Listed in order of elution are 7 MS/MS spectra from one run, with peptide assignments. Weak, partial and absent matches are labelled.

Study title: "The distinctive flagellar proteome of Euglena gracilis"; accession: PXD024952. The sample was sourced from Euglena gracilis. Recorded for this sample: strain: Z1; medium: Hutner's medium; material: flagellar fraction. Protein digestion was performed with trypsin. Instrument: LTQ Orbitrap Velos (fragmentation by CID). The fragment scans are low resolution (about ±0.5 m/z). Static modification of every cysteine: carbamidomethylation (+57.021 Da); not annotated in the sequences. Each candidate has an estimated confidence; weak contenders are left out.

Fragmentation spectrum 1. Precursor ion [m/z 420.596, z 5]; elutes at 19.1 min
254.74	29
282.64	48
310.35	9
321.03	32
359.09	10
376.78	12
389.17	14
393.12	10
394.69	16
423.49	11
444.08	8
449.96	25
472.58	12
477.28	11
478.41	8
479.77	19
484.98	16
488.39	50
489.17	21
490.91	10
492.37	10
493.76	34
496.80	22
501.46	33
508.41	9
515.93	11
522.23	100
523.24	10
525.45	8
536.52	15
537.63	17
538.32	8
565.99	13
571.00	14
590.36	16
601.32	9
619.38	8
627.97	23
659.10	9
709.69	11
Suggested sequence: PPHGFTDEEEDRRDEAAK
Estimated confidence: low, 45%
Not ruled out: other (low, 55%)
Annotated peaks:
m/z 376.78: b7(2+)
m/z 389.17: b4
m/z 488.39: y12(3+)
m/z 522.23: y13(3+)

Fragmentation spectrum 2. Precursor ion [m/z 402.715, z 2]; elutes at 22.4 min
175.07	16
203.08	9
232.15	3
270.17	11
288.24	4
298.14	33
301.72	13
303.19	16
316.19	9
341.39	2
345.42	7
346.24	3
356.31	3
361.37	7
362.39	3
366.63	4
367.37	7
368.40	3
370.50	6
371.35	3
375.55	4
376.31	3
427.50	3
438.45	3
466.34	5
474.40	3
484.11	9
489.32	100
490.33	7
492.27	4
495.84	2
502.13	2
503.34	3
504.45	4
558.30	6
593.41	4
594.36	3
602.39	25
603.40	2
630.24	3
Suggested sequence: DSINISR
Estimated confidence: medium, 75%
Not ruled out: other (very low, 25%)
Annotated peaks:
m/z 175.07: a2 or y1
m/z 203.08: b2
m/z 288.24: a3
m/z 298.14: b3-18
m/z 301.72: y5(2+)
m/z 316.19: b3
m/z 489.32: y4
m/z 490.33: y4 iso1
m/z 602.39: y5
m/z 603.40: y5 iso1
m/z 630.24: b6

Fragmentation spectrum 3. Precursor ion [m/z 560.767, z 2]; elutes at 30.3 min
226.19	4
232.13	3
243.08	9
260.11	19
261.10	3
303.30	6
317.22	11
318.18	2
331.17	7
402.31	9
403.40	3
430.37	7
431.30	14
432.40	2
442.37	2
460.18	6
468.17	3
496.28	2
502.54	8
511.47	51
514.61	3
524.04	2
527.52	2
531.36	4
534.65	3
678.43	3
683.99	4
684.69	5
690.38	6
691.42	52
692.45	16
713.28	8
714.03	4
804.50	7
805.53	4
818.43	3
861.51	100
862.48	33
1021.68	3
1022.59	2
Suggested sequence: none found

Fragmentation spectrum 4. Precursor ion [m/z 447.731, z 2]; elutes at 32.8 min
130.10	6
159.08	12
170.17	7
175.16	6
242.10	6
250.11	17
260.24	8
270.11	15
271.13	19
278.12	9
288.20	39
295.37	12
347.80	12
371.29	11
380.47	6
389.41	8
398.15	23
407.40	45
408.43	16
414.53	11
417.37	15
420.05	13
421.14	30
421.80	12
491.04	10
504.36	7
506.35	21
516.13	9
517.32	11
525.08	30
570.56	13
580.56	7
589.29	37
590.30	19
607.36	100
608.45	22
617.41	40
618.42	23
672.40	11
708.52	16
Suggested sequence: WTTAM[Oxidation]LR
Estimated confidence: fairly high, 85%
Not ruled out: other (very low, 15%)
Mods: oxidation on M5
Annotated peaks:
m/z 175.16: y1
m/z 260.24: a2
m/z 270.11: b2-18
m/z 288.20: b2 or y2
m/z 371.29: b3-18
m/z 417.37: y3-18
m/z 506.35: y4
m/z 589.29: b5-18
m/z 590.30: b5-18 iso1
m/z 607.36: y5
m/z 608.45: y5 iso1
m/z 708.52: y6

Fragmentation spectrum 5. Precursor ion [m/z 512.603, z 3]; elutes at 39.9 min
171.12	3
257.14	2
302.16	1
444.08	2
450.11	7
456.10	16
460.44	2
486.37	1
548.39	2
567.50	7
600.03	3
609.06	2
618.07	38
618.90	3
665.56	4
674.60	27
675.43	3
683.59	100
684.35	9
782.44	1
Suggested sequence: GLMTTIHAYTATQK
Estimated confidence: fairly high, 90%
Mods: none
Annotated peaks:
m/z 171.12: b2
m/z 257.14: y2-18
m/z 302.16: b3
m/z 456.10: y12(3+)
m/z 460.44: y8(2+)
m/z 548.39: y5
m/z 567.50: y10(2+)
m/z 618.07: y11(2+)
m/z 674.60: y12-18(2+)
m/z 683.59: y12(2+)
m/z 782.44: y7

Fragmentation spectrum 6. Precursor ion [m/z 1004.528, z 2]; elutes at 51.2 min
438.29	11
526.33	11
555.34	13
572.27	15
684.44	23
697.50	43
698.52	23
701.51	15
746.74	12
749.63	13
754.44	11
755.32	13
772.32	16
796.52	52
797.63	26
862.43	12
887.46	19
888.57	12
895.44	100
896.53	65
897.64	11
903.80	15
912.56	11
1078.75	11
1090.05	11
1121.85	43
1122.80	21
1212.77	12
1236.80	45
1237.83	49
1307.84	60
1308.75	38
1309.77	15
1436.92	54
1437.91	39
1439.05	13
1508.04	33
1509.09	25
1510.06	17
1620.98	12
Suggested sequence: SDANLAEADIIVVNGHEIK
Estimated confidence: high, 99%
Mods: none
Annotated peaks:
m/z 526.33: y4
m/z 555.34: b6-17
m/z 572.27: b6
m/z 684.44: b7-17
m/z 697.50: y6
m/z 698.52: y6 iso1
m/z 701.51: b7
m/z 754.44: b8-18
m/z 755.32: b8-17
m/z 772.32: b8
m/z 796.52: y7
m/z 797.63: y7 iso1
m/z 887.46: b9
m/z 888.57: b9 iso1
m/z 895.44: y8
m/z 896.53: y8 iso1
m/z 903.80: y17(2+)
m/z 1121.85: y10
m/z 1122.80: y10 iso1
m/z 1212.77: b12
m/z 1236.80: y11
m/z 1307.84: y12
m/z 1308.75: y12 iso1
m/z 1436.92: y13
m/z 1437.91: y13 iso1
m/z 1508.04: y14
m/z 1509.09: y14 iso1
m/z 1620.98: y15

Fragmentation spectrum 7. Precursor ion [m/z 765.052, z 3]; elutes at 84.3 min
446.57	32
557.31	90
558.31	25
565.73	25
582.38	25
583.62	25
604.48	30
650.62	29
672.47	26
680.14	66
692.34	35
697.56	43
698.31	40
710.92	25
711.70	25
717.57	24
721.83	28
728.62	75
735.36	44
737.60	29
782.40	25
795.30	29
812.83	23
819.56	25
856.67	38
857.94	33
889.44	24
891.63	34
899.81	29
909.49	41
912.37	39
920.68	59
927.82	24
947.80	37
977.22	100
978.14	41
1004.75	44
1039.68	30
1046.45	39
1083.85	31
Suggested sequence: no peptide assigned